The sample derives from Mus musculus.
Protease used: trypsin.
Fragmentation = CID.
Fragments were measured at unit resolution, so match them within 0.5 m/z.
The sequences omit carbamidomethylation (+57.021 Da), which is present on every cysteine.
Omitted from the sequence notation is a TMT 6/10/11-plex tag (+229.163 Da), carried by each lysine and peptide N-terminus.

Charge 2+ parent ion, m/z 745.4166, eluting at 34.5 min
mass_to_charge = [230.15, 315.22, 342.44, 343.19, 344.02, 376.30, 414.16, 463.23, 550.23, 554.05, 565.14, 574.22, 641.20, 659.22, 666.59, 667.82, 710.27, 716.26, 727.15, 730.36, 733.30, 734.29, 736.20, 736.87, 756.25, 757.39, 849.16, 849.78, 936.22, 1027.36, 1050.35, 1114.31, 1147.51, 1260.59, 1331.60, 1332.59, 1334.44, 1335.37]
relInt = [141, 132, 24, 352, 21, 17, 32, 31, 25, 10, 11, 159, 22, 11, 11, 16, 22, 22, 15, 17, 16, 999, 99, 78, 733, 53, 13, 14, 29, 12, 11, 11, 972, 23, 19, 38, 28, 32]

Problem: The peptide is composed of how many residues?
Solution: It has 10 residues.

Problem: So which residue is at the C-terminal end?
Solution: K (lysine).

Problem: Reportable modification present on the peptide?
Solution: No, there is none to report.

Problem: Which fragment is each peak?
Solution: 463.23 is y2 +SK; 550.23 is y3 +S; 734.29 is y5 +PS; 1147.51 is y9; 574.22 is y9(2+); 343.19 is b1 +I; 641.20 is b4 +PNS; 756.25 is b5 +D; 716.26 is y5-H2O; 315.22 is a1; 736.20 is precursor-H2O(2+); 757.39 is b5 iso1

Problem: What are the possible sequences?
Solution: IPNSDPSSSK
Match confidence: almost certain, 99%
Competing matches: none